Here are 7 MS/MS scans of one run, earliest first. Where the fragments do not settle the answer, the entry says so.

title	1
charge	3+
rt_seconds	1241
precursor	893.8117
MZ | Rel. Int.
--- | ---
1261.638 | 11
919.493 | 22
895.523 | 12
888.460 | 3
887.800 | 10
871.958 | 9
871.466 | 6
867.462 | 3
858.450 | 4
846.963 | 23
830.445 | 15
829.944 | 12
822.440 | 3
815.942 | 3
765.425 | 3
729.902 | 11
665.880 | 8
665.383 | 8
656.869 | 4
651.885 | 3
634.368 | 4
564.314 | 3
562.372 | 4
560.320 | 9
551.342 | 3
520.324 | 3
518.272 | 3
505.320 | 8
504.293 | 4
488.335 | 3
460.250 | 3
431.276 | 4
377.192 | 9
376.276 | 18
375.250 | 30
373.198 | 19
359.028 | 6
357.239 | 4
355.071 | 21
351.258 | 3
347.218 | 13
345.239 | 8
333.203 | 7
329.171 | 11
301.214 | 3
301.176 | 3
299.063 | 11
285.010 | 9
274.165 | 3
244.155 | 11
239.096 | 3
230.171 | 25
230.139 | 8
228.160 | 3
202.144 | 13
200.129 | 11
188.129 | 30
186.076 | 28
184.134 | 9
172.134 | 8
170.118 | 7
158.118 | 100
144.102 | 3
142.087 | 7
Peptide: [TMT6plex]-K[TMT6plex]REQEAEEAETPSTEEK[TMT6plex] with an M+1 precursor
Estimated probability: 99%
Matched peaks: 230.171 intact tag | 244.155 y2-H2O++ | 376.276 y1 | 460.250 y6++ | 505.320 y2 | 634.368 y3 | 656.869 b7-NH3++ | 665.383 b7++ | 665.880 b7++ isotope | 729.902 b8++ | 765.425 b9++ | 822.440 y5 | 829.944 b10++ | 830.445 b10++ isotope | 871.466 b11-H2O++ | 871.958 b11-NH3++ | 887.800 p-NH3+++ | 919.493 y6

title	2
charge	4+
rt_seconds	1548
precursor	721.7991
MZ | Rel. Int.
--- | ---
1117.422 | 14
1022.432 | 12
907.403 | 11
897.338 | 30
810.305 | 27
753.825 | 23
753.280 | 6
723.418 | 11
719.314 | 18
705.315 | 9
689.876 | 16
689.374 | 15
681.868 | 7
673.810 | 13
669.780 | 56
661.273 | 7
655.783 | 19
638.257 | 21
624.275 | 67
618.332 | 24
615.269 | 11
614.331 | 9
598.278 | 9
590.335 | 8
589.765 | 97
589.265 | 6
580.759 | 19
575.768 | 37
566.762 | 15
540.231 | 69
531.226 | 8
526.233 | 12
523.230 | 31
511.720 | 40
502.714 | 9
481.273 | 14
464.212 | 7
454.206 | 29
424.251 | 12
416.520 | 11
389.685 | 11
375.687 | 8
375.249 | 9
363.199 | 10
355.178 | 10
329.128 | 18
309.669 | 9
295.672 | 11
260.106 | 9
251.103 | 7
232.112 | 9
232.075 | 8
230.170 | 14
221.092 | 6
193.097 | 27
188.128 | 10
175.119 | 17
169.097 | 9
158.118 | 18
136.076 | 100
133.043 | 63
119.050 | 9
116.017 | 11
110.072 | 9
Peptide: [TMT6plex]-GHGHC[Carbamidomethyl]EN[Deamidated]GVC[Carbamidomethyl]VC[Carbamidomethyl]AVGYSGDDC[Carbamidomethyl]STR
Estimated probability: 99%
Matched peaks: 110.072 imm. H | 133.043 imm. C(cam) | 136.076 imm. Y | 175.119 y1 | 193.097 int. GY-CO | 221.092 int. GY | 230.170 intact tag | 232.075 int. C[Carbamidomethyl]A | 232.112 int. VC[Carbamidomethyl]-CO | 251.103 int. YS | 260.106 int. VC[Carbamidomethyl] | 309.669 b4++ | 363.199 y3 | 389.685 b5++ | 424.251 b2 | 454.206 b6++ | 481.273 b3 | 502.714 b7-H2O++ | 511.720 b7++ | 523.230 y4 | 531.226 b8-H2O++ | 540.231 b8++ | 580.759 b9-H2O++ | 589.765 b9++ | 590.335 a4 | 618.332 b4 | 638.257 y5 | 661.273 b10-NH3++ | 669.780 b10++ | 719.314 b11++ | 753.280 y6 | 810.305 y7 | 897.338 y8 | 907.403 b6 | 1022.432 b7 | 1117.422 y10

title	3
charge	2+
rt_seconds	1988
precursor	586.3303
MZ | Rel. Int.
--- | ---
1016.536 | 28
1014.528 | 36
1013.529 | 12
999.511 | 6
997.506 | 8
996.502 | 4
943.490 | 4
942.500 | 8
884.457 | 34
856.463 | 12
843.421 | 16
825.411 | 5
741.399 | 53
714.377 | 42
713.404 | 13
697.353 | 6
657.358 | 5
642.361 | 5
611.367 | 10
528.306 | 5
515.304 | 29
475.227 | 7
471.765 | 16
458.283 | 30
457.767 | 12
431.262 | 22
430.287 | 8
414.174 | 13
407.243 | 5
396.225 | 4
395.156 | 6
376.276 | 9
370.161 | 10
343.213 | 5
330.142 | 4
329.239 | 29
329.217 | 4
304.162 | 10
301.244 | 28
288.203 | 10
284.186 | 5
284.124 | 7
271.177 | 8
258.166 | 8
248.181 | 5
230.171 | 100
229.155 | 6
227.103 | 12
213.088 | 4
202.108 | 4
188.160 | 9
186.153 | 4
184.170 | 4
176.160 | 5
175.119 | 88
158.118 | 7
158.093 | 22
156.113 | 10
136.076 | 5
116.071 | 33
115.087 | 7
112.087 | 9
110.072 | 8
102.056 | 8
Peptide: [TMT6plex]-VEGPEE[Methyl]IR
Estimated probability: 90%
Matched peaks: 102.056 imm. E | 112.087 imm. R-NH3 | 158.093 y1-NH3 | 175.119 y1 | 227.103 int. PE | 230.171 intact tag | 271.177 y2-NH3 | 284.124 int. EGP | 288.203 y2 | 301.244 a1 | 329.239 b1 | 370.161 int. PEE[Methyl] | 430.287 a2 | 431.262 y3 | 458.283 b2 | 515.304 b3 | 657.358 y5 | 697.353 y6-NH3 | 713.404 a5 | 714.377 y6 | 741.399 b5 | 825.411 y7-H2O | 843.421 y7 | 856.463 a6 | 884.457 b6

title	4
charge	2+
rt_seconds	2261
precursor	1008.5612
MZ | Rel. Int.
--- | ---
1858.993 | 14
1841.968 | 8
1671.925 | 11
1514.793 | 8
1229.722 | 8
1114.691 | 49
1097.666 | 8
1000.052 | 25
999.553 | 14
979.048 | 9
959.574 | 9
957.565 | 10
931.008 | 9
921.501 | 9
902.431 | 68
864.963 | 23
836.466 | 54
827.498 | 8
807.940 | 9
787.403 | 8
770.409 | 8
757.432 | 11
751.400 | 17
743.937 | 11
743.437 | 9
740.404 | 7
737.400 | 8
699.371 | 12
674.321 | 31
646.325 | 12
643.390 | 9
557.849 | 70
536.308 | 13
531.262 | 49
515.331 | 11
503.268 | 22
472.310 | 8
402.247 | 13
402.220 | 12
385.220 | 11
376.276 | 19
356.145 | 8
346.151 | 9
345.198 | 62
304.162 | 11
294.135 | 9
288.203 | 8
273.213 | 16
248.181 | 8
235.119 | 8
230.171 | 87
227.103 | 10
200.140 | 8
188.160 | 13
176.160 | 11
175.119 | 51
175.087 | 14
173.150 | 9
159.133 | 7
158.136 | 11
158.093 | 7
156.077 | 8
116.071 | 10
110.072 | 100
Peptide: [TMT6plex]-DGEE[Methyl]IDK[TMT6plex]NQINIR
Estimated probability: 90%
Matched peaks: 158.093 y1-NH3 | 175.119 y1 | 230.171 intact tag | 288.203 y2 | 345.198 b1 | 385.220 y3-NH3 | 402.220 b2 | 402.247 y3 | 472.310 int. K[TMT6plex]N | 503.268 a3 | 515.331 y4 | 531.262 b3 | 557.849 y7++ | 643.390 y5 | 646.325 a4 | 674.321 b4 | 740.404 y6-NH3 | 743.437 y10++ | 743.937 y10++ isotope | 751.400 b9++ | 757.432 y6 | 787.403 b5 | 807.940 b10++ | 836.466 y12++ | 864.963 b11++ | 902.431 b6 | 921.501 b12++ | 999.553 p-H2O++ | 1000.052 p-NH3++ | 1097.666 y7-NH3 | 1114.691 y7 | 1229.722 y8 | 1671.925 y12

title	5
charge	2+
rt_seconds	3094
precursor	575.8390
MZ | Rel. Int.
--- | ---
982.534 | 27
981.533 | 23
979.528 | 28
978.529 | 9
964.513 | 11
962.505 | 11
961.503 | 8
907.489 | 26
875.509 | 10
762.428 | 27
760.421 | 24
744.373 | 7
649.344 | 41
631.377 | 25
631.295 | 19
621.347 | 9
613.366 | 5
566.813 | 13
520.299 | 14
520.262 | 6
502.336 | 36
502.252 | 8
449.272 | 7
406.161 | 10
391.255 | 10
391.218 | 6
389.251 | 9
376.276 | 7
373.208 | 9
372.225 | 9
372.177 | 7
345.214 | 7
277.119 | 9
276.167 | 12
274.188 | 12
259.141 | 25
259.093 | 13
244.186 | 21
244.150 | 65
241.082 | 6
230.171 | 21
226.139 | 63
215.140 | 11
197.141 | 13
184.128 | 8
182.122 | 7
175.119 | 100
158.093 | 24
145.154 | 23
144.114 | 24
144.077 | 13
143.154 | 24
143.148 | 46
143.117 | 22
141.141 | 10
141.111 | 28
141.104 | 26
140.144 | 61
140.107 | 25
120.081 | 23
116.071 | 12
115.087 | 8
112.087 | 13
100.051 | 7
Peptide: no reliable match

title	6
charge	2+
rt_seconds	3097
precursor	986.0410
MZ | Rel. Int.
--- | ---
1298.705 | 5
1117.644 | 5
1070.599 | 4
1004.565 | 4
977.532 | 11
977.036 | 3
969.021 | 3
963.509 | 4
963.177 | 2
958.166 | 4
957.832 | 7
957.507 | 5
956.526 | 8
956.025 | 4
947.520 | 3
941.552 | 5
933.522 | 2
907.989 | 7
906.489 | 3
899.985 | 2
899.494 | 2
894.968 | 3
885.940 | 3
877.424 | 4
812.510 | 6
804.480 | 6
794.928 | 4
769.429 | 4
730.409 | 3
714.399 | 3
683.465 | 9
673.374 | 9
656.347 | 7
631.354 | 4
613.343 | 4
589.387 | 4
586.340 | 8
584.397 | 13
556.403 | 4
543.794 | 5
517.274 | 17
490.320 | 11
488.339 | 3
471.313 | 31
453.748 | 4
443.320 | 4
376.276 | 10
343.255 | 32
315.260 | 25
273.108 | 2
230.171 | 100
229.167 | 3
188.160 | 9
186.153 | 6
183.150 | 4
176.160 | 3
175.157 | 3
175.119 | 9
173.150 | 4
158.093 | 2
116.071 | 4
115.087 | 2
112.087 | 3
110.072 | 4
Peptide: [TMT6plex]-IQLVEEELDRAQE[Methyl]R
Estimated probability: 85%
Other possibilities: another sequence or form [15%]
Matched peaks: 112.087 imm. R-NH3 | 158.093 y1-NH3 | 175.119 y1 | 230.171 intact tag | 315.260 a1 | 343.255 b1 | 443.320 a2 | 471.313 b2 | 517.274 y4 | 556.403 a3 | 584.397 b3 | 656.347 y5-NH3 | 673.374 y5 | 683.465 b4 | 812.510 b5 | 941.552 b6 | 977.036 p-H2O++ | 977.532 p-NH3++ | 1070.599 b7 | 1298.705 b9

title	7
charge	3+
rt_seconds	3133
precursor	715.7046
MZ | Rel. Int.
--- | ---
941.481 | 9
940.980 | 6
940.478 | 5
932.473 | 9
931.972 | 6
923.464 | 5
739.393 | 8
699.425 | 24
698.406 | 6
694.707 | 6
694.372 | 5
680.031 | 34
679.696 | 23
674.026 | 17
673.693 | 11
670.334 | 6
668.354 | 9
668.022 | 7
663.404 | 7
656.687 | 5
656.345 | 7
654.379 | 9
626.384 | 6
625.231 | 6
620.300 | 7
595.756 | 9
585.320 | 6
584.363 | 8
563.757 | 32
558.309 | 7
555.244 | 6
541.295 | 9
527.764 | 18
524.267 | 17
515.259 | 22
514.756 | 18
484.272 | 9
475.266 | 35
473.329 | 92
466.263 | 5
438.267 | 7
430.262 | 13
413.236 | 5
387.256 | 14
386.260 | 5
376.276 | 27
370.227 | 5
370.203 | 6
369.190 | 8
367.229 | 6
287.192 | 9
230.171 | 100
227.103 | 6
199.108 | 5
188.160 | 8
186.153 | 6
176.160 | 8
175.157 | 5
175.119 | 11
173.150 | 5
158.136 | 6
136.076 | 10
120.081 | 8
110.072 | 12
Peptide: unidentified

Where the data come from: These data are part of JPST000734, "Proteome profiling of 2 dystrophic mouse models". organism=Mus musculus. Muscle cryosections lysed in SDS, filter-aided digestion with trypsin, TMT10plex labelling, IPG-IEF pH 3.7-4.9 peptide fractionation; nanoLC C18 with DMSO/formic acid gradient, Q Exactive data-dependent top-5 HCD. The sample: strain: C57BL/6 background; material: tibialis anterior muscle; health: mixed: healthy and Duchenne muscular dystrophy models; time: 16 weeks of age; multiplexed genotypes: wild type, mdx, mdx52 (3 mice each); fraction: IEF fraction 46. Cleaved with trypsin. Acquisition details: instrument Q Exactive, fragmentation HCD.